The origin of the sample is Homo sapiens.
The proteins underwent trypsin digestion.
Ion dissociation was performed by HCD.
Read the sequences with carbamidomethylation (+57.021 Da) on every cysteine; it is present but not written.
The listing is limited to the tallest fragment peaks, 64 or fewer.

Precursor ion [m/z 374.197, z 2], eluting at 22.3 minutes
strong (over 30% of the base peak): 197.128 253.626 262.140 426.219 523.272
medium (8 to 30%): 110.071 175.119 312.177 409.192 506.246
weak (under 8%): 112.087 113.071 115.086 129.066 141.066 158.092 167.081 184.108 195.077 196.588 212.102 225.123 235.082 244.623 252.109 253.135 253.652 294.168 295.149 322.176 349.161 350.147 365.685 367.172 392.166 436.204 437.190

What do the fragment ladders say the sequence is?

The precursor, m/z 374.197 with charge state 2+, has neutral mass 746.379 Da.

Start at 19.018 (water plus a proton) and follow the y series from the C-terminus:
y1 175.119: +156.101 = R
y2 312.177: +137.058 = H
y3 426.219: +114.042 = N
y4 523.272: +97.053 = P
From the last y ion to the intact peptide (MH+): 224.11 = unidentified residues

b ladder, read from the N-terminal end, beginning with a proton (1.007):
b 225.123: +224.116 = unidentified residues
b 322.176: +97.053 = P
Interval from the last b ion to the full peptide (MH+ less H2O): 407.20 = unidentified residues

That gives {224.116}PNHR; these steps do not settle the rest.

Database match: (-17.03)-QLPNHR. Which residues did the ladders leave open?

224.116 = (-17.03)-QL (calculated 224.116)
Its calculated mass is 746.382 Da, and the precursor gives 746.379.

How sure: good
Fragment matches: 175.12 y_1 | 312.18 y_2 | 426.22 y_3 | 523.27 y_4 | 262.14 y_4^2 | 225.12 b_2 | 322.18 b_3 | 158.09 y_1-NH3 | 294.17 y_2-H2O | 295.15 y_2-NH3 | 409.19 y_3-NH3 | 506.25 y_4-NH3 | 253.63 y_4-NH3^2 | 197.13 a_2 | 365.69 precursor-NH3^2 | 184.11 int(PN-CO) | 212.10 int(PN) | 252.11 int(NH) | 349.16 int(PNH) | 110.07 immonium H | 112.09 immonium R-NH3